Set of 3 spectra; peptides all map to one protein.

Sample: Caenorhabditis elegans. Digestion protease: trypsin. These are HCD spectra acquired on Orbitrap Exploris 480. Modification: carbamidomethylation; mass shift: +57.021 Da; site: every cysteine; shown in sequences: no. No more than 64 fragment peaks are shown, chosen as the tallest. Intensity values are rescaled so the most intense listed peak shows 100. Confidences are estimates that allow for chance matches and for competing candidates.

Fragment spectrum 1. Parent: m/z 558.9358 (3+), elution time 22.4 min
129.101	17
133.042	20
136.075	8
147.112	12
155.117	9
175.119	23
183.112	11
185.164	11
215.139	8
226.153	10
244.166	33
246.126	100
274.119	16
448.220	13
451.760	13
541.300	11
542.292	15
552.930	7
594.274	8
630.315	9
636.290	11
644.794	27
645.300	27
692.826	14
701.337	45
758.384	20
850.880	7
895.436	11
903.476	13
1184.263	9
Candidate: CLLTEYHQNQGSPK
P(correct): 99%
Ions assigned: 147.112: y1 | 244.166: y2 | 630.315: y6 | 758.384: y7 | 895.436: y8 | 448.220: y8++ | 594.274: y10++ | 644.794: y11++ | 701.337: y12++ | 274.119: b2 | 129.101: y1-H2O | 226.153: y2-H2O | 636.290: y11-NH3++ | 692.826: y12-NH3++ | 133.042: a1 | 246.126: a2 | 552.930: precursor-H2O+++ | 215.139: internal LT | 136.075: imm. Y | 645.300: y11++ 13C

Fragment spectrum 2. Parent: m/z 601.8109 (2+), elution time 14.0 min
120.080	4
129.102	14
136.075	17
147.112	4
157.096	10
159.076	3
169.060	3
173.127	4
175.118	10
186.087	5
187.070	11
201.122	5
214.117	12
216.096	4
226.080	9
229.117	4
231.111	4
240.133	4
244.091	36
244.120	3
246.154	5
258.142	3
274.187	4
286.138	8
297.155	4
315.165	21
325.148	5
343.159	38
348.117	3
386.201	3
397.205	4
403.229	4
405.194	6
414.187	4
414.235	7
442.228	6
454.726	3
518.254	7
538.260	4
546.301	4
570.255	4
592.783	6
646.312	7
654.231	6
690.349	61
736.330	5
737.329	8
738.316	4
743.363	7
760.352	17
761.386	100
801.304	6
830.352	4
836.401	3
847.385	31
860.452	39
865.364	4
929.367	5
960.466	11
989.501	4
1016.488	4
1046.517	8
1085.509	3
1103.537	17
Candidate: VGGEVASGNSVAR
P(correct): 99%
Ions assigned: 175.118: y1 | 246.154: y2 | 546.301: y5 | 690.349: y7 | 761.386: y8 | 860.452: y9 | 989.501: y10 | 1046.517: y11 | 1103.537: y12 | 157.096: b2 | 214.117: b3 | 343.159: b4 | 442.228: b5 | 325.148: b4-H2O | 129.102: a2 | 315.165: a4 | 414.235: a5 | 159.076: internal AS | 169.060: internal GE-H2O | 187.070: internal GE | 201.122: internal EV-CO | 216.096: internal ASG | 226.080: internal GGE-H2O | 229.117: internal EV | 240.133: internal VAS-H2O | 244.091: internal GGE | 258.142: internal VAS | 286.138: internal GEV

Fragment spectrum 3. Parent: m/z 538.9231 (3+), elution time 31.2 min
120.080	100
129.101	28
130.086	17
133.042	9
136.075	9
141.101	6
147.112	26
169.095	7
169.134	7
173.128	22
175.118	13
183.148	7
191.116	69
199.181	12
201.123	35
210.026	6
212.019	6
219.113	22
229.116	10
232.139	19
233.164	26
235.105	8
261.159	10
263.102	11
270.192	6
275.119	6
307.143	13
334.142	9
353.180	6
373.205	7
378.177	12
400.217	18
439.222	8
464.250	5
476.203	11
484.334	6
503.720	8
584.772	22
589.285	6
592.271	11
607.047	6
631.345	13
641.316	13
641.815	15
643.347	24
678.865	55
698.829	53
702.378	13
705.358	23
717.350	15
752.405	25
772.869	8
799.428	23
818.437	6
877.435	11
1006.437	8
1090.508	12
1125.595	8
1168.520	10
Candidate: AFDIEENRYVACK
P(correct): 99%
Ions assigned: 147.112: y1 | 307.143: y2 | 378.177: y3 | 1168.520: y9 | 584.772: y9++ | 641.316: y10++ | 698.829: y11++ | 219.113: b2 | 334.142: b3 | 129.101: y1-H2O | 130.086: y1-NH3 | 191.116: a2 | 120.080: imm. F | 133.042: imm. C(cam) | 136.075: imm. Y | 641.815: y10++ 13C

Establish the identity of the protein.
Serine/threonine-protein kinase tousled-like 1 (tlk-1, P34314).

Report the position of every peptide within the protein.
VGGEVASGNSVAR (300-312), CLLTEYHQNQGSPK (313-326), AFDIEENRYVACK (668-680).

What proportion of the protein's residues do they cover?
40 of 965 residues covered (4%).